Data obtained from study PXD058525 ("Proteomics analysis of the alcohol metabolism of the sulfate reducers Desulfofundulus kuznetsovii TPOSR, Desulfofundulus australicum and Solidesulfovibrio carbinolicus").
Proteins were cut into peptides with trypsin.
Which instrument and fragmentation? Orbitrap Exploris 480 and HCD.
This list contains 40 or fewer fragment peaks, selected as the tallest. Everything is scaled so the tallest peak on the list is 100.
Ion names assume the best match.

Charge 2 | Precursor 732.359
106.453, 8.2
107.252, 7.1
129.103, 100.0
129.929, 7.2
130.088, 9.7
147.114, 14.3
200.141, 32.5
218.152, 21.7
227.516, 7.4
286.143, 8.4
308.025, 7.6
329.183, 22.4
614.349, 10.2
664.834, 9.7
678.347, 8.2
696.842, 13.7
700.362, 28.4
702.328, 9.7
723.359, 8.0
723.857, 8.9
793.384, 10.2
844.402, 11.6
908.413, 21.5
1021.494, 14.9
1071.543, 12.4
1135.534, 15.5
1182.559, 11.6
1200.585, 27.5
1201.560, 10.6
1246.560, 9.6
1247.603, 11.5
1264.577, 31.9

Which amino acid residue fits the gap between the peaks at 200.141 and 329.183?
They sit 129.042 apart, and that matches glutamate (E) (residue mass 129.043).

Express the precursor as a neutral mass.
1462.703 Da, calculated as (m/z − 1.00728) × 2.

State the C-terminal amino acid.
Lysine, written K.

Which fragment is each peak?
129.103	y1-H2O
200.141	b2
1264.577	y11
700.362	p-CH4SO++
1200.585	y11-CH4SO
329.183	b3
218.152	y2
908.413	y8
1135.534	y10
1021.494	y9
147.114	y1
696.842	y12++
1071.543	y10-CH4SO
793.384	y7
130.088	y1-NH3
1246.560	b11
723.857	p-NH3++
678.347	y6
723.359	p-H2O++

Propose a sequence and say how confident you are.
AKENLDDLM(+15.99)AEAK
Probability: 99%
Next best: nothing close

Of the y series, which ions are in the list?
y1, y2, y6, y7, y8, y9, y10, y11 and y12.